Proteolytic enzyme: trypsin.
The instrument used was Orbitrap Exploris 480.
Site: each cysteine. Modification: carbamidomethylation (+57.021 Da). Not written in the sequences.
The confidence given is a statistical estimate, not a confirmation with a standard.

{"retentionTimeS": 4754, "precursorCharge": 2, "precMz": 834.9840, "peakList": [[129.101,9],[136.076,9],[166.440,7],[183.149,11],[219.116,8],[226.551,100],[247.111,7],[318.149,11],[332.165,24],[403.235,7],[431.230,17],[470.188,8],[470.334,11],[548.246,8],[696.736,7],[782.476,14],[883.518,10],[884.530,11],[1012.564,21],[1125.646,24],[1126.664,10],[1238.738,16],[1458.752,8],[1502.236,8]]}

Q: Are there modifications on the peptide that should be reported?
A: Modified: yes (oxidation on M3).

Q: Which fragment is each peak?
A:
1125.646  y10
332.165  b3
1012.564  y9
431.230  b4
1238.738  y11
782.476  y7
318.149  internal-AM(ox)V
470.334  y4
883.518  y8
129.101  y1-H2O
403.235  a4

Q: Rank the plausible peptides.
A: IAM(ox)VLLETPTNPLLK
Estimated confidence: 99%